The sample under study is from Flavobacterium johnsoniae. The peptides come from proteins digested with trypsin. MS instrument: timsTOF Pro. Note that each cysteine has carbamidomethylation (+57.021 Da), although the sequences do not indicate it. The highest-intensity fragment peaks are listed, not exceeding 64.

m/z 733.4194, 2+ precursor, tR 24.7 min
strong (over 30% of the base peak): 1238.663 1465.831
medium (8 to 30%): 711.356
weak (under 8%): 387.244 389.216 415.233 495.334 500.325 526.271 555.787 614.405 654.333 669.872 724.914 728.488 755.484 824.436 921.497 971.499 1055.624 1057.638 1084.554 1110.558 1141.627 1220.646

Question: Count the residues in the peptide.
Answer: 15 amino acid residues.

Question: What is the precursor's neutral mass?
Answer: Result 1464.824 Da; calc: (m/z − 1.00728) × 2.

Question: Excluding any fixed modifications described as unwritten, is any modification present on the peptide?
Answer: None.

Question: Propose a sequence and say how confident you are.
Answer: KVPGLFIGQHAGGGK
Match confidence: confident
Runners-up: -

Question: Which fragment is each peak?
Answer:
m/z 389.216: y5
m/z 415.233: internal PGLF
m/z 495.334: b5
m/z 526.271: y6
m/z 654.333: y7
m/z 711.356: y8
m/z 724.914: precursor-NH3(2+)
m/z 755.484: b7
m/z 824.436: y9
m/z 971.499: y10
m/z 1141.627: y12
m/z 1238.663: y13
m/z 1465.831: precursor

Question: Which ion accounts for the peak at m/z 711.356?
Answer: That peak, m/z 711.356, is y8: the last 8 residues (GQHAGGGK), charge 1+.

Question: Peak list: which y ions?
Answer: y5, y6, y7, y8, y9, y10, y12 and y13.

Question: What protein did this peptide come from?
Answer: Outer membrane receptor proteins, mostly Fe transport (SAMN05444388_11929, A0A1M5VRN5), residues 132 to 146; number of other genes with the same peptide: 1.